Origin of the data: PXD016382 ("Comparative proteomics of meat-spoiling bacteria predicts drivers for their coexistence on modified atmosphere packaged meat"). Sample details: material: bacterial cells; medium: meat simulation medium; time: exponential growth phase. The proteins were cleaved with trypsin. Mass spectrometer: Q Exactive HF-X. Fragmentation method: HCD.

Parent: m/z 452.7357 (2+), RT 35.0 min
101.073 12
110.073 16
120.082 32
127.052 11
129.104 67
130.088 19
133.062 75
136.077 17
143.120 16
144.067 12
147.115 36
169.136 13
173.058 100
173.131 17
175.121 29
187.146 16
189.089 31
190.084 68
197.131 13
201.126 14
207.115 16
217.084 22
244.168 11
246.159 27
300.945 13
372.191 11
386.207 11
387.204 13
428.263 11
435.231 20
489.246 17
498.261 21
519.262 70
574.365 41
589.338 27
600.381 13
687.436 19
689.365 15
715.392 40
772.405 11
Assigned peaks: y2-NH3 173.06, y1 133.06, b5 519.26, y2 190.08, b7 715.39, immonium F 120.08, b8 772.41, b4 372.19, y4 386.21
Candidate: KAGDFPVGN
Confidence: high, 99%
PTMs: none
Elemental formula: C40H61N11O13
Precursor error: +13.0 ppm
Matched intensity: 40%
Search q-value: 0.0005
Source protein: VOC family protein (KII88_01870, A0AB35FXA3)
Protein positions: 34-42
Protein's organism: Leuconostoc gelidum
Measured neutral mass: 903.457 Da
Order not fixed by the main ion series: K1-D4, P6-V7